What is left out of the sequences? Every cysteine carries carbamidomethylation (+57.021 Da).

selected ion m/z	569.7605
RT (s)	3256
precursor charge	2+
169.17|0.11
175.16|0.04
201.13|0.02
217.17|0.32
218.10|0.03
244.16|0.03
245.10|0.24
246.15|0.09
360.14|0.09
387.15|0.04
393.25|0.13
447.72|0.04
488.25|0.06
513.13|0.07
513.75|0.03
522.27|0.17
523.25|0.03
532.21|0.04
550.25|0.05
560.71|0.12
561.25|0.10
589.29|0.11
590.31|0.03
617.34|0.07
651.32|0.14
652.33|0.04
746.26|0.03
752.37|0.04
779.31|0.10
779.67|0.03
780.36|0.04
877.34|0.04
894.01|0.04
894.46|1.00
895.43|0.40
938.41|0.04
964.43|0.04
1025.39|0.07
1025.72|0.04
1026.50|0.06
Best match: IMDQEEFAR
Estimated confidence: 0.99
Modified residues: none; Calculated mass: 1137.5125 Da; Error: -5.3 ppm; Share of listed intensity explained: 82%; Bonds covered: 8 of 8; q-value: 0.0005; Protein match: V-type proton ATPase subunit C (AB1Y20_008614, A0AB34ITP9); Species: Prymnesium parvum; Precursor neutral mass: 1137.506 Da
Ions assigned:
y1: 175.16
a2: 217.17
b2: 245.10
y2: 246.15
b3: 360.14
y3: 393.25
y7²⁺: 447.72
b4: 488.25
y8²⁺: 513.13
y4: 522.27
y4+i: 523.25
parent-H2O²⁺: 560.71
a5: 589.29
b5: 617.34
y5: 651.32
y5+i: 652.33
b6: 746.26
y6: 779.31
y7-NH3: 877.34
y7: 894.46
y7+i: 895.43
b8: 964.43
y8: 1025.39

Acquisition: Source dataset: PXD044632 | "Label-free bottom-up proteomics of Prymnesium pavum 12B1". The sample material stems from Prymnesium parvum. Digestion protease: trypsin. Spectra were acquired by CID fragmentation; the instrument was Orbitrap Fusion. Fragment m/z values are accurate only to about 0.5.